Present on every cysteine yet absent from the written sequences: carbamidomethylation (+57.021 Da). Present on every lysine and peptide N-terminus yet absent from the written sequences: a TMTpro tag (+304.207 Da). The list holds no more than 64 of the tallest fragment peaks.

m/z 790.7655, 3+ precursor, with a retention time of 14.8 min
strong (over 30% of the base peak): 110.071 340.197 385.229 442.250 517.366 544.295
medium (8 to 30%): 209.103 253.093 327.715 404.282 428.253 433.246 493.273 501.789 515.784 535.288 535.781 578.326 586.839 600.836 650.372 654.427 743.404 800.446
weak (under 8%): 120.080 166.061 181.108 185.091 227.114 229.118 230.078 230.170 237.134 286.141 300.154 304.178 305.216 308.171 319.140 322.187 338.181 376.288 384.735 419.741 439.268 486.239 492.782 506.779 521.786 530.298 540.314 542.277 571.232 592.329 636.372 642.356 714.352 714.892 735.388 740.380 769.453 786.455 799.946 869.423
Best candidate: VIHDNFGIVEGLMTTVHAI [0.99]
Calculated monoisotopic mass: 2369.2738 Da
Matched intensity: 80%
Organism: Homo sapiens
Neutral mass: 2369.275 Da
Specificity: one end was not made by the enzyme
Residues the ladder does not order: M13-T14, H17-I19
Matched peaks:
imm. H 110.071
imm. F 120.080
internal HA-CO 181.108
internal HA 209.103
internal VE 229.118
internal DN 230.078
internal VH 237.134
internal HD 253.093
internal VEG 286.141
internal EGL 300.154
intact tag 305.216
internal VHA 308.171
internal NFG 319.140
y3-H2O 322.187
b3++ 327.715
internal TVH 338.181
y3 340.197
a1 376.288
b4++ 385.229
b1 404.282
b5-H2O++ 433.246
y4 439.268
b5++ 442.250
b6-H2O++ 506.779
b6++ 515.784
b2 517.366
b7-H2O++ 535.288
b7-NH3++ 535.781
y5 540.314
b7++ 544.295
b8-NH3++ 592.329
b8++ 600.836
y12++ 642.356
b9++ 650.372
b3 654.427
b10++ 714.892
y14-H2O++ 735.388
b11++ 743.404
b4 769.453
b12++ 799.946

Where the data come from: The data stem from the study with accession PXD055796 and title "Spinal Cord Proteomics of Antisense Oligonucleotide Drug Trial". The analysed material came from Homo sapiens. Experimental condition: run type: fraction series; material: spinal cord tissue; extract: high-pH reversed-phase peptide fraction; fraction: 23. Enzyme used for proteolysis: trypsin. Acquisition: HCD on Orbitrap Astral.